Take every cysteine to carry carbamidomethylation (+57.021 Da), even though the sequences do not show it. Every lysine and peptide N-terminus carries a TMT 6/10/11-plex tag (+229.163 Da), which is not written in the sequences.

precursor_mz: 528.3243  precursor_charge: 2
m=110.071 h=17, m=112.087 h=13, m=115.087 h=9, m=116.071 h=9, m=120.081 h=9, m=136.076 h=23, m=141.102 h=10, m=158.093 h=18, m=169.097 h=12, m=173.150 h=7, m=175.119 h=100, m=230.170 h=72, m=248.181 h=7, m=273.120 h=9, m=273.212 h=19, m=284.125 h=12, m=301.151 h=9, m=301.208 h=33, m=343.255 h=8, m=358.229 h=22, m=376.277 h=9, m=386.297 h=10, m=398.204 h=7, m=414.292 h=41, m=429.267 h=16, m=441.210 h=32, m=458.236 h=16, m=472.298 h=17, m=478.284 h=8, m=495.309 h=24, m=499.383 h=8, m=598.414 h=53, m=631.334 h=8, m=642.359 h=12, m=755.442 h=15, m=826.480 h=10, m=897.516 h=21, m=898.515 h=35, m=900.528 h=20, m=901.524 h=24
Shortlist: {"ALLAPADR": 0.95}
Calculated monoisotopic mass: 1054.6338 Da; Mass error: +0.2 ppm; Share of listed intensity explained: 60%; Cleavages seen: 4 of 7; Protein: Protein purity of essence (poe, Q9VLT5); Protein positions: 5208-5215; Stretches of unproven order: L3-A4, P5-D7
Peak labels: 112.087: immonium R-NH3, 141.102: int(AP-CO), 158.093: y1-NH3+, 169.097: int(AP), 175.119: y1+, 230.170: tag ion, 273.120: y2-NH3+, 273.212: a1+, 284.125: int(PAD), 301.208: b1+, 386.297: a2+, 414.292: b2+, 441.210: y4-NH3+, 458.236: y4+, 499.383: a3+, 598.414: b4+, 642.359: y6+, 755.442: y7+

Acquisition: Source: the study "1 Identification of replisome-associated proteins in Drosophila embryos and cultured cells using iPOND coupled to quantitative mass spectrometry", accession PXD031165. Material from Drosophila melanogaster was analysed. Experimental condition: extract: iPOND streptavidin pull-down of EdU-labelled nascent chromatin; multiplexed conditions: EdU pulse and thymidine chase replicates. Digestion: trypsin. Fragmentation type: HCD.